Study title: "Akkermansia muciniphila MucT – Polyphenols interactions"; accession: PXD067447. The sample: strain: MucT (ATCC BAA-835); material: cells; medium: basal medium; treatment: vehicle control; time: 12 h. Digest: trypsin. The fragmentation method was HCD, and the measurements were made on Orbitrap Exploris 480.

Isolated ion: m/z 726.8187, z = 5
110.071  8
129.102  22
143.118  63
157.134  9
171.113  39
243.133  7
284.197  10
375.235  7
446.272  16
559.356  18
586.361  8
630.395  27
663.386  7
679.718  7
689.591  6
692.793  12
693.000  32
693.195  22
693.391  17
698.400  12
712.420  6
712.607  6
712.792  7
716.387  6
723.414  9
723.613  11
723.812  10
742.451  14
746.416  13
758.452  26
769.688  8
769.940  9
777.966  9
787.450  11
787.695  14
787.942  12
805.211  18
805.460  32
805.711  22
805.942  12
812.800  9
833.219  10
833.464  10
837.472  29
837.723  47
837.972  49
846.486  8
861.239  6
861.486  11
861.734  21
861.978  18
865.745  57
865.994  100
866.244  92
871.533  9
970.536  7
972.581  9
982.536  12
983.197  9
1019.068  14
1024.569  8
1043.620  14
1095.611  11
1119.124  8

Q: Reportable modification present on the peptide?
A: No, there is none to report.

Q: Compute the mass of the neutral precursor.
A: The expression (m/z − 1.00728) × 5 evaluates to 3629.057 Da.

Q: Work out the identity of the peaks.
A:
| m/z | ion |
|---|---|
| 375.235 | y3 +SLR |
| 446.272 | y4 +A |
| 559.356 | y5 +L |
| 630.395 | y6 +A |
| 758.452 | y7 +Q |
| 871.533 | y8 +L |
| 972.581 | y9 +T |
| 1043.620 | y10 +A |
| 586.361 | y11^2 +K |
| 742.451 | y14^2 +NVV |
| 777.966 | y15^2 +A |
| 1019.068 | y20^2 |
| 679.718 | y20^3 |
| 1119.124 | y22^2 +SL |
| 746.416 | y22^3 |
| 812.800 | y24^3 +AK |
| 692.793 | y34^5 |
| 712.607 | y35^5 +V |
| 171.113 | b2 +AV |
| 284.197 | b3 +L |
| 982.536 | b10 |
| 1095.611 | b11 +I |
| 716.387 | b22^3 |
| 1024.569 | b31^3 |
| 693.391 | b8-H2O |
| 143.118 | a2 |
| 723.414 | p-NH3^5 |
| 110.071 | Imm-H |
| 693.000 | y34^5 13C |
| 693.195 | y34^5 13C2 |
| 723.613 | p-NH3^5 13C |
| 723.812 | p-NH3^5 13C2 |

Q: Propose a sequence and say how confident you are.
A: AVLEAAGVRDIVAKSLGSSNHANVVKATLQALASLR 0.99